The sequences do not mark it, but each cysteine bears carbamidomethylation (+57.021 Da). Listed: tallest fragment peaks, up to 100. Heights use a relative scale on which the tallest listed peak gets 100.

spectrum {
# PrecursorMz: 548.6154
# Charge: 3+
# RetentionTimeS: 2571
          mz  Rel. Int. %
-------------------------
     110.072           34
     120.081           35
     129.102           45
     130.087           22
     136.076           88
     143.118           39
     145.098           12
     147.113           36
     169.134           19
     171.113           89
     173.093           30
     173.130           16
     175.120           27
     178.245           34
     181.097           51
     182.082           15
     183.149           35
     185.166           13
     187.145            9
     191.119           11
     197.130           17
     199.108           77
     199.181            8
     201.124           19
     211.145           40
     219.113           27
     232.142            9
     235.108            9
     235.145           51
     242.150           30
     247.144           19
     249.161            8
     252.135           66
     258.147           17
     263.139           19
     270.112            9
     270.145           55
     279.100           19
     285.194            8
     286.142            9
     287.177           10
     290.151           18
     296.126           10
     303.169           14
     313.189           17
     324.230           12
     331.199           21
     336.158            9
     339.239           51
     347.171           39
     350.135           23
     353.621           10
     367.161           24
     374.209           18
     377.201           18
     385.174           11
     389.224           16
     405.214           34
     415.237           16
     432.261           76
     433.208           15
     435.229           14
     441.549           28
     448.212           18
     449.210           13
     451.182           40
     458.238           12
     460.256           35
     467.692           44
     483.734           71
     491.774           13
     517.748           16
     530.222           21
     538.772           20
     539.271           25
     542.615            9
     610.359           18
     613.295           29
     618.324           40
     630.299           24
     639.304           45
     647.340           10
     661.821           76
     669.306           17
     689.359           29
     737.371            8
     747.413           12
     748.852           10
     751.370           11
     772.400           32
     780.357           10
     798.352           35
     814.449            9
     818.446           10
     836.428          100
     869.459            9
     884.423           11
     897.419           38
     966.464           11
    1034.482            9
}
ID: GIT(-h2o)IATAHVEYETEK (0.50); alternatively GITIAT(-h2o)AHVEYETEK (0.35)
These differ only in where the modification sits.
Observed mass: 1642.824 Da
Peak assignments for the leading candidate: 110.072 immonium H; 129.102 y1-H2O; 130.087 y1-NH3; 136.076 immonium Y; 143.118 a2; 147.113 y1; 171.113 b2; 258.147 y2-H2O; 374.209 b8²⁺; 377.201 y3; 449.210 y7²⁺; 517.748 y8²⁺; 542.615 precursor-H2O³⁺; 610.359 b7; 630.299 y11-H2O²⁺; 639.304 y11²⁺; 669.306 y5; 737.371 y13²⁺; 747.413 b8; 798.352 y6; 897.419 y7; 1034.482 y8

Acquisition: The origin of the sample is Moorella thermoacetica ATCC 39073. The sample: strain: ATCC 39073. Enzymatic digestion was performed using trypsin. Instrument used: Orbitrap Fusion Lumos. Fragmentation used: HCD.